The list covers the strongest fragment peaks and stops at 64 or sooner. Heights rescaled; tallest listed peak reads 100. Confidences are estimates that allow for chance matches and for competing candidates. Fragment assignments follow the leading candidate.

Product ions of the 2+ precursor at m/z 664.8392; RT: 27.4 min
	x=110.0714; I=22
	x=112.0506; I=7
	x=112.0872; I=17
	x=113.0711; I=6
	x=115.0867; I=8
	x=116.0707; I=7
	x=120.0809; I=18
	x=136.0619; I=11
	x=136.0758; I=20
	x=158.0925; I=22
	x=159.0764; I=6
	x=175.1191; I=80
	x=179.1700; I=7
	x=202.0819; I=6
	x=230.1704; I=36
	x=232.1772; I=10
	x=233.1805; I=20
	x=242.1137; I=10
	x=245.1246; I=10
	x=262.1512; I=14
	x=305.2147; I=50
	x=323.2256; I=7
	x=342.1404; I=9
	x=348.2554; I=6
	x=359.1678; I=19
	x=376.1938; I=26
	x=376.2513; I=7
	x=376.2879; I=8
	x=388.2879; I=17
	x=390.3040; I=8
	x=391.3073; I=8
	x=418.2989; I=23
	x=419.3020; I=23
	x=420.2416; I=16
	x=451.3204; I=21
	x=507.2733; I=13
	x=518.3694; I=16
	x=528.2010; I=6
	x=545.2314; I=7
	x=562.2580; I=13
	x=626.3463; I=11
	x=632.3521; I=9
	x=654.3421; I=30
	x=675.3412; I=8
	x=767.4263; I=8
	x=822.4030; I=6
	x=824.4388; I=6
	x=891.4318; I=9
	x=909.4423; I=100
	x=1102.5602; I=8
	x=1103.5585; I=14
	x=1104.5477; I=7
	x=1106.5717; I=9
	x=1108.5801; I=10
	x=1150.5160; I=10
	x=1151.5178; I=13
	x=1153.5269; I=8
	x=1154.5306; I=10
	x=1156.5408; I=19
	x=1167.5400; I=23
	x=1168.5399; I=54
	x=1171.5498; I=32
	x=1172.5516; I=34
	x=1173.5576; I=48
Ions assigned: y1 = 175.12; y2 = 262.15; y3 = 376.19; y5 = 562.26; y6 = 675.34; y7 = 822.40; y8 = 909.44; b1 = 420.24; b2 = 507.27; b3 = 654.34; b4 = 767.43; y1-NH3 = 158.09; y2-NH3 = 245.12; y3-NH3 = 359.17; y5-NH3 = 545.23; y8-H2O = 891.43; a3 = 626.35; Imm-R-NH3 = 112.09; Imm-F = 120.08; cleaved tag = 305.21
Matches:
* (tmtpro)-DSFIGENSR | 99%
Modified residues: a TMTpro tag on the N-terminus
Monoisotopic mass: 1327.6693 Da
Share of listed intensity explained: 42%
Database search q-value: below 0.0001
Neutral mass: 1327.664 Da
Order not fixed by the main ion series: G5-E6

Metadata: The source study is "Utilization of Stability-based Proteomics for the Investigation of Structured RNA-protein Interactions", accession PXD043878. Derived from Homo sapiens. The sample: strain: LNCaP; material: nuclear lysate. Proteins were subjected to digestion with trypsin. Fragmentation was carried out by HCD, with Orbitrap Exploris 480 as the instrument.